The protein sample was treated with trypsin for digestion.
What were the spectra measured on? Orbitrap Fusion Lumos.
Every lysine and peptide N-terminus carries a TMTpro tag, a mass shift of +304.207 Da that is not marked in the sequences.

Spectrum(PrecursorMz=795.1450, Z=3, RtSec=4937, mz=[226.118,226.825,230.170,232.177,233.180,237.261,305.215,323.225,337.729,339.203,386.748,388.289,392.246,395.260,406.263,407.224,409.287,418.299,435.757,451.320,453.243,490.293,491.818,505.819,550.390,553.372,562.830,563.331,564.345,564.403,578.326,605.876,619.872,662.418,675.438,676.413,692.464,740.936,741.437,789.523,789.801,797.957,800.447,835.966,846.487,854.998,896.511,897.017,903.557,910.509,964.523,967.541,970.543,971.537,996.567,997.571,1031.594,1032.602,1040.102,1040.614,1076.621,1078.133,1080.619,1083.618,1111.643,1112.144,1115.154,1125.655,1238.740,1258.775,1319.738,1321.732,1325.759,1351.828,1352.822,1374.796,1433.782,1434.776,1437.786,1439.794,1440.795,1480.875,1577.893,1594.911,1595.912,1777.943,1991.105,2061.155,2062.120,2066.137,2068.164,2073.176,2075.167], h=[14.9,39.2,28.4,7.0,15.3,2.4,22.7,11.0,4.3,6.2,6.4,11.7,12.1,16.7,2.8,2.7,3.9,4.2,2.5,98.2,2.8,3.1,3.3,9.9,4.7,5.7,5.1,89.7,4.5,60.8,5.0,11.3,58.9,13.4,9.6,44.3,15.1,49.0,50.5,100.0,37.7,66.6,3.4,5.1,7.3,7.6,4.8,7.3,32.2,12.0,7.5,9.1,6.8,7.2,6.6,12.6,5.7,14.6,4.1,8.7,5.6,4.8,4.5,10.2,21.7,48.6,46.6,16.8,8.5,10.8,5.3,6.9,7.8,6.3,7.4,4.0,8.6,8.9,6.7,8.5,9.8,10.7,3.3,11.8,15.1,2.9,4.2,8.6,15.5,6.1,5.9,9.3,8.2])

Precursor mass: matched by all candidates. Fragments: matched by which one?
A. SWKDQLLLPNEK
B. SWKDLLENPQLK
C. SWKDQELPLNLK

The answer is SWKDLLENPQLK, option B. Matches (b and y ions) = 8 for A, 23 for B and 10 for C.

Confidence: 0.99
Peak labels: 789.523 = y4; 451.320 = y1; 563.331 = b4++; 797.957 = b8++; 564.403 = y2; 619.872 = b5++; 741.437 = b7++ isotope; 740.936 = b7++; 676.413 = b6++; 903.557 = y5; 305.215 = intact tag; 1125.655 = b4; 395.260 = y4++; 692.464 = y3; 1595.912 = b8 isotope; 226.118 = int PQ; 1032.602 = y6; 392.246 = b1; 910.509 = b10++; 1594.911 = b8; 1258.775 = y8; 1480.875 = b7; 505.819 = b3++; 675.438 = y3-NH3; 1238.740 = b5; 1352.822 = b6 isotope; 846.487 = b9++; 386.748 = y4-NH3++; 1351.828 = b6; 339.203 = int PQL; 578.326 = b2; 564.345 = y7-H2O++; 1577.893 = b8-NH3; 453.243 = int NPQL